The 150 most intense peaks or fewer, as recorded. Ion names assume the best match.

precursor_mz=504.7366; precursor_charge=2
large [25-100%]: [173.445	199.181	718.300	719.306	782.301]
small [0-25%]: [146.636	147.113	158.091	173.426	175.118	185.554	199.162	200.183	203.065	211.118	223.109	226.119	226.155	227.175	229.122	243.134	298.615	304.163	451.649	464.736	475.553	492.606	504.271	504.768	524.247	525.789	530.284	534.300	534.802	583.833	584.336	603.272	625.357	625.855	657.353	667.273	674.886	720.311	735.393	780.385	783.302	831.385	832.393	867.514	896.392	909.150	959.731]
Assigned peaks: 158.091 y1-NH3, 175.118 y1, 199.181 a2, 200.183 a2 isotope, 227.175 b2, 304.163 y2, 603.272 y5-CH4SO, 667.273 y5, 718.300 y6-CH4SO, 719.306 y6-CH4SO isotope, 720.311 y6-CH4SO 2nd isotope, 782.301 y6, 783.302 y6 isotope, 831.385 y7-CH4SO, 832.393 y7-CH4SO isotope
Hits:
- LIDSM(ox)EER - strong, 95%
Chemical formula: C40H69N11O17S | Calculated mass: 1007.4594 Da | Precursor mass error: -0.7 ppm | Backbone bonds with an ion: 4 of 7 | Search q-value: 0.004 | Source protein: DNA FtsK/SpoIIIE translocase (ftsK, Q18BI9) | Position in protein: 769-776 | Protein's organism: Clostridioides difficile | Precursor neutral mass: 1007.459 Da

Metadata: Biological source: Clostridioides difficile 630. Sample conditions: strain: 630; material: cell lysate; extract: RNA-bait pull-down eluate (streptavidin beads). The peptides come from proteins digested with trypsin. The mass spectrometer used was Orbitrap Fusion, with HCD as the fragmentation method.